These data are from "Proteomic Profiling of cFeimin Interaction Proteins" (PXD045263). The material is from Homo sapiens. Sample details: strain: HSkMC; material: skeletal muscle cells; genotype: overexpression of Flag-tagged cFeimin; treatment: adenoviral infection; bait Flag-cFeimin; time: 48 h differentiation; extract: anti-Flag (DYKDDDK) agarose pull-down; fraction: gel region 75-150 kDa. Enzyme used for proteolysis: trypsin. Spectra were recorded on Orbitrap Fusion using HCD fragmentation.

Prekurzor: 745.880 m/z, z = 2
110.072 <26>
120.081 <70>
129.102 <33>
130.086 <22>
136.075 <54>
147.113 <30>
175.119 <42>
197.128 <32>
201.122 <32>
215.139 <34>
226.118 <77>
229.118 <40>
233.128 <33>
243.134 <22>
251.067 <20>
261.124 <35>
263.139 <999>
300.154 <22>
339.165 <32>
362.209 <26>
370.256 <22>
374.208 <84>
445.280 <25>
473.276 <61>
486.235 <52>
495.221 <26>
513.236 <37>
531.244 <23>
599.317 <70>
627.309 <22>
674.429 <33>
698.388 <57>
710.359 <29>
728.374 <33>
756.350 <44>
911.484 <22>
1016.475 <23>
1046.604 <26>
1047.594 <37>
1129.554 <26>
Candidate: ELNSSPQPYLVPF
Match probability: 99%
Formula: C70H103N15O21 | Explained intensity: 78% | Backbone bonds with an ion: 6 of 12 | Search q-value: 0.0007 | Protein's organism: Homo sapiens | Observed mass: 1489.745 Da | Termini: one end was not made by the enzyme | Order not shown by the fragments: E1-L2, N3-S5, P6-Q7, P8-Y9, P12-F13
Fragment assignments: 120.081 [Imm-F] | 136.075 [Imm-Y] | 197.128 [VP internal] | 215.139 [a2] | 226.118 [PQ internal] | 233.128 [PY-CO internal] | 243.134 [b2] | 261.124 [PY internal] | 263.139 [y2] | 339.165 [b3-H2O] | 362.209 [y3] | 374.208 [PYL internal] | 473.276 [PYLV internal] | 486.235 [PQPY internal] | 513.236 [b5-H2O] | 531.244 [b5] | 599.317 [PQPYL internal] | 698.388 [PQPYLV internal] | 756.350 [b7] | 1016.475 [b9] | 1129.554 [b10]